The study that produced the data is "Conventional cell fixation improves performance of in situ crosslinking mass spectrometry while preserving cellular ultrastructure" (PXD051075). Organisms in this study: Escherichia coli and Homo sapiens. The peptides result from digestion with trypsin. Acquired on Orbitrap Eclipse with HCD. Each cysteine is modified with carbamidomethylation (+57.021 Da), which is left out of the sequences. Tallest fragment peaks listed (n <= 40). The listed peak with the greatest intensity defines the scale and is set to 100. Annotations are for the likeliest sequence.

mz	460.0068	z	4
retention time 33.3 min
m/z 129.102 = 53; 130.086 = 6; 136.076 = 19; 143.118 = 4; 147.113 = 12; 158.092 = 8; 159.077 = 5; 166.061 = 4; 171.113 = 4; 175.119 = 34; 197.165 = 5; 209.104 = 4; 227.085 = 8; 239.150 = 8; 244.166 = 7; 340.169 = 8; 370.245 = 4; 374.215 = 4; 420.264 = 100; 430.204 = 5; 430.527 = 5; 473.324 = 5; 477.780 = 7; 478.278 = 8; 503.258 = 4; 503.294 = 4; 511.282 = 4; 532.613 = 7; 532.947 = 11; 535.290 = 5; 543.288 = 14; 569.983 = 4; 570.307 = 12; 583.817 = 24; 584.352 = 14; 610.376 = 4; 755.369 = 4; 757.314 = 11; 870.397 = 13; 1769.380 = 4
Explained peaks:
| m/z | ion |
|---|---|
| 175.119 | y1 |
| 374.215 | y3 |
| 584.352 | y5 |
| 420.264 | y7++ |
| 477.780 | y8++ |
| 535.290 | y9++ |
| 583.817 | y10++ |
| 532.613 | y14+++ |
| 570.307 | y15+++ |
| 158.092 | y1-NH3 |
| 159.077 | TG internal |
| 430.204 | TGRD internal |
| 478.278 | y8++ 13C |
| 532.947 | y14+++ 13C |
Top candidate: KLTGRDPN(deam)DVRPIQAR, probability 98%
PTMs: deamidation on N8
Elemental formula: C77H133N27O25
Theoretical neutral mass: 1835.9966 Da
Matched intensity: 52%
Bond coverage: 9 of 15
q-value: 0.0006
Neutral mass: 1835.998 Da